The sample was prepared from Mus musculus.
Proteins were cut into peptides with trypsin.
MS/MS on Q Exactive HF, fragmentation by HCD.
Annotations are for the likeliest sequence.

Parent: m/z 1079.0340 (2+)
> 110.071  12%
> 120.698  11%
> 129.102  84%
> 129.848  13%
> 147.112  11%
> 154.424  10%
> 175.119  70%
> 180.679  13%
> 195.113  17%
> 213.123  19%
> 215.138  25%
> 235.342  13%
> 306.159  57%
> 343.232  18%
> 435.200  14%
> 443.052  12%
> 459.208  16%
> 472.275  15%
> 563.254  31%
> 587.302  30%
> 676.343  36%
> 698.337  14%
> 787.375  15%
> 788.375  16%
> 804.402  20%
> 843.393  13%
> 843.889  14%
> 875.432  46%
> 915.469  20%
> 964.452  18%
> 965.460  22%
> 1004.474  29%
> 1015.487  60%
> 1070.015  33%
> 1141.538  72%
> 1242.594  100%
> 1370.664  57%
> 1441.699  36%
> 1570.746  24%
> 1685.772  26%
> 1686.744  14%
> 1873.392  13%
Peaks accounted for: 175.12: y1 +R, 306.16: y2 +M, 435.20: y3 +E, 563.25: y4 +Q, 676.34: y5 +I, 804.40: y6 +Q, 875.43: y7 +A, 1004.47: y8 +E, 1141.54: y9 +H, 1242.59: y10 +T, 1370.66: y11 +K, 1441.70: y12 +A, 1570.75: y13 +E, 1685.77: y14 +D, 843.39: y14++, 964.45: y16++ +LE, 343.23: b3 +KTL, 472.28: b4 +E, 587.30: b5 +D, 787.38: b7 +EA, 915.47: b8 +K, 213.12: b2-NH3, 698.34: b6-H2O, 1070.02: p-H2O++, 215.14: TL internal, 459.21: TLED internal, 110.07: imm(H), 843.89: y14++ iso1
Interpretation: KTLEDEAKTHEAQIQEMR
Match confidence: 99%
Molecular formula: C89H149N27O33S | Calculated monoisotopic mass: 2156.0532 Da | Mass error: +0.1 ppm | Explained intensity: 74% | Backbone bonds with an ion: 16 of 17 | Protein: Myosin-9 (Myh9, Q8VDD5) | Protein positions: 1174-1191 | Species: Mus musculus | Neutral mass: 2156.053 Da